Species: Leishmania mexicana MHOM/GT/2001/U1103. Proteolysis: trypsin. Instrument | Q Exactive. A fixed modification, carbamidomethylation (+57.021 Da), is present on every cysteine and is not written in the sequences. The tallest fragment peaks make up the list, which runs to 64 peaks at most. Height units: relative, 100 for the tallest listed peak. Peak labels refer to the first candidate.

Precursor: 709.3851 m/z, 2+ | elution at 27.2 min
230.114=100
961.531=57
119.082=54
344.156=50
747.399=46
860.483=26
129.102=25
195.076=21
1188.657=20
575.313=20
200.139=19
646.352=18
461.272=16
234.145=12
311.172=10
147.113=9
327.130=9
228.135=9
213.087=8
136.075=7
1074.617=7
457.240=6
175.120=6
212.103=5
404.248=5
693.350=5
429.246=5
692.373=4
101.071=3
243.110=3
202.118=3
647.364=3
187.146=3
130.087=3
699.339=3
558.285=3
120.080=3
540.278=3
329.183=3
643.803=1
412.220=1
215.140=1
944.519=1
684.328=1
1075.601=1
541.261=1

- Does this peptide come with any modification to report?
  No, none to report.

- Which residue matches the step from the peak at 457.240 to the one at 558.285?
  The separation is 101.045, consistent with threonine (T) at residue mass 101.048.

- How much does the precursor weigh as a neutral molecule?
  Take the m/z, subtract 1.00728, multiply what remains by 2, and you get 1416.756 Da.

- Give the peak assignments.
  147.11 -> y1 +K, 234.15 -> y2 +S, 404.25 -> y4 +GL, 461.27 -> y5 +G, 575.31 -> y6 +N, 646.35 -> y7 +A, 747.40 -> y8 +T, 860.48 -> y9 +I, 961.53 -> y10 +T, 1074.62 -> y11 +I, 1188.66 -> y12 +N, 230.11 -> b2 +TQ, 344.16 -> b3 +N, 457.24 -> b4 +I, 558.29 -> b5 +T, 129.10 -> y1-H2O, 130.09 -> y1-NH3, 212.10 -> b2-H2O, 213.09 -> b2-NH3, 327.13 -> b3-NH3, 540.28 -> b5-H2O, 541.26 -> b5-NH3, 202.12 -> a2, 429.25 -> a4, 187.15 -> int. IT-CO, 200.14 -> int. NI-CO, 215.14 -> int. IT, 228.14 -> int. NI, 243.11 -> int. QN, 311.17 -> int. NIT-H2O, 329.18 -> int. NIT, 101.07 -> imm. Q

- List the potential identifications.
  TQNITITANGGLSK
Conf.: 0.99

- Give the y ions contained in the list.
  y1, y2, y4, y5, y6, y7, y8, y9, y10, y11 and y12.

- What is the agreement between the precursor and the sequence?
  A theoretical m/z of 709.3859 puts the error at -1.1 ppm.

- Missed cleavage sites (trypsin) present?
  None.